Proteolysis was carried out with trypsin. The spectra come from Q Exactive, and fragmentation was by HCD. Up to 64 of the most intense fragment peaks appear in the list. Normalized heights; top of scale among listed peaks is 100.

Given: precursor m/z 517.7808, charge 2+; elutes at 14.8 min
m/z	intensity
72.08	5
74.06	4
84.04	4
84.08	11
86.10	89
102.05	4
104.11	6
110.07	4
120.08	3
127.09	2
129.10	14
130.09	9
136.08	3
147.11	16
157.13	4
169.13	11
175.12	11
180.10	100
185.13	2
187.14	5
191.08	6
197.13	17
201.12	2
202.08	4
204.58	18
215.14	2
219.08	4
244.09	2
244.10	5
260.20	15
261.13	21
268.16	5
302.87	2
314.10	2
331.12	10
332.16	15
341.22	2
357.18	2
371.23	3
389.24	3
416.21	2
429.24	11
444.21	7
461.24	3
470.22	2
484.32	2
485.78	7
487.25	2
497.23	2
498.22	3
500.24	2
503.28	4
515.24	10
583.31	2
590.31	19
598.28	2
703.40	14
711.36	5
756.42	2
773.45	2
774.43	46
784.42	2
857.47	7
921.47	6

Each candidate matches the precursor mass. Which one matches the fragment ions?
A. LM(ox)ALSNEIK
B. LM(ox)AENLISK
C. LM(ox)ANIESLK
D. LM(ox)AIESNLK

Selected: A, LM(ox)ALSNEIK. Matched fragment ions of the b and y series: 11 for A, 7 for B, 8 for C and 9 for D.

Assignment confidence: almost certain, 99%
What each peak is:
ion	m/z
imm(E-H2O)	84.04
imm(K-NH3)	84.08
imm(L/I)	86.10
imm(E)	102.05
y1-H2O	129.10
y1-NH3	130.09
y1	147.11
internal AL-CO	157.13
internal AL	185.13
internal M(ox)A-CO	191.08
b2-CH4SO	197.13
internal LS	201.12
internal SN	202.08
internal M(ox)A	219.08
internal NE	244.09
y2	260.20
b2	261.13
b3-CH4SO	268.16
internal SNE	331.12
b3	332.16
internal NEI	357.18
y3-H2O	371.23
y3	389.24
y8-CH4SO(2+)	429.24
internal LSNE	444.21
y8(2+)	461.24
precursor-CH4SO(2+)	485.78
y4	503.28
y5	590.31
y6	703.40
b7-CH4SO	711.36
y7-H2O	756.42
y7	774.43
y8-CH4SO	857.47
y8	921.47